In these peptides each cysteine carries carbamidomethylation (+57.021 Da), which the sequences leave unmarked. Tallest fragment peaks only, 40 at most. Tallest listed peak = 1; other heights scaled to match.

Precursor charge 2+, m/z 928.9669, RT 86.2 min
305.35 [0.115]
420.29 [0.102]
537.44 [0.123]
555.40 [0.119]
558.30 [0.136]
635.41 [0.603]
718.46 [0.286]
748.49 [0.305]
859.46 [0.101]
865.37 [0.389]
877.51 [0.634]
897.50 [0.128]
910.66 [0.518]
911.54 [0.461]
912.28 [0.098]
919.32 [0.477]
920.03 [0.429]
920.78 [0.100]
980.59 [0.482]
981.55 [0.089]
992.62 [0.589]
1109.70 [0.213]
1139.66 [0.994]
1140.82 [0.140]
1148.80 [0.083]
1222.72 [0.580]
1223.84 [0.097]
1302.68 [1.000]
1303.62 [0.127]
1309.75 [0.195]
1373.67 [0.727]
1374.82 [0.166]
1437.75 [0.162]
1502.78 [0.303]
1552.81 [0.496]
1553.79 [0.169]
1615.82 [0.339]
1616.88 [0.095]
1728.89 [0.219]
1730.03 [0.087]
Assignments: 305.35 -> y3 | 420.29 -> y4 | 635.41 -> y6 | 748.49 -> y7 | 877.51 -> y8 | 992.62 -> y9 | 1139.66 -> y10 | 1302.68 -> y11 | 1373.67 -> y12 | 1502.78 -> y13 | 1615.82 -> y14 | 1728.89 -> y15 | 555.40 -> b5 | 718.46 -> b6 | 980.59 -> b8 | 1109.70 -> b9 | 1222.72 -> b10 | 1309.75 -> b11 | 1437.75 -> b12 | 1552.81 -> b13 | 859.46 -> y8-18 | 537.44 -> b5-18 | 865.37 -> y15^2 or b7 | 920.03 -> p-18^2 | 981.55 -> b8 isotope | 1140.82 -> y10 isotope | 1223.84 -> b10 isotope | 1303.62 -> y11 isotope | 1374.82 -> y12 isotope | 1553.79 -> b13 isotope | 1616.88 -> y14 isotope | 1730.03 -> y15 isotope
Leading candidate: KLLEAYFDEISQDTGK
Estimated confidence: 0.99
Modified residues: none
Formula: C83H129N19O29
Calculated monoisotopic mass: 1855.9204 Da
Matched intensity: 84%
Bonds covered: 13 of 15
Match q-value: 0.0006
Protein: Eukaryotic peptide chain release factor subunit 1 (SUP45, P12385)
Location: 282-297
Taxon: Saccharomyces cerevisiae

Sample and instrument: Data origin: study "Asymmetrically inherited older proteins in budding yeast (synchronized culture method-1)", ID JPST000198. The origin of the sample is Saccharomyces cerevisiae. Recorded for this sample: material: mother cells; treatment: alpha-factor synchronization; time: one cell cycle after G1 release; fraction: fraction 4. The peptides come from proteins digested with trypsin. Data acquired on LTQ Orbitrap. Expect fragment mass errors of up to 0.5 m/z.